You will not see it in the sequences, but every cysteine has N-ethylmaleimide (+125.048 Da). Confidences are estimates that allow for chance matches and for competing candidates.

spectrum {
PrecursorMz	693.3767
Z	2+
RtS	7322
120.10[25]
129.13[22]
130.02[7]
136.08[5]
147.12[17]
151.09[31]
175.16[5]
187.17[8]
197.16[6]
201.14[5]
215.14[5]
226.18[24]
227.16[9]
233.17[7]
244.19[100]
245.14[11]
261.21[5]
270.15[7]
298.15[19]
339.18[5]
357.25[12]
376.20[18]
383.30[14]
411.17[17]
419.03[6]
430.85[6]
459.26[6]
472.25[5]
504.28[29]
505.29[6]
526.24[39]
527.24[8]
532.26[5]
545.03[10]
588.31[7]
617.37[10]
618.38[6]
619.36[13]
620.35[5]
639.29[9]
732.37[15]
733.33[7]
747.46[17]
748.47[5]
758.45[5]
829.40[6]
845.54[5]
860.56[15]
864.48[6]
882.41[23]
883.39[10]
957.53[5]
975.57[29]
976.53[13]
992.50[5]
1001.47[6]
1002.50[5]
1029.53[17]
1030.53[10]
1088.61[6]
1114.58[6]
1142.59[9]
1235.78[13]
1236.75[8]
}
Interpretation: no confident match

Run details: Species in the dataset: Homo sapiens and Mus musculus. Experimental condition: extract: in-gel tryptic digest. Digested with trypsin. The spectra come from Orbitrap Fusion Lumos, and fragmentation was by HCD. Fragment m/z values are accurate only to about 0.5.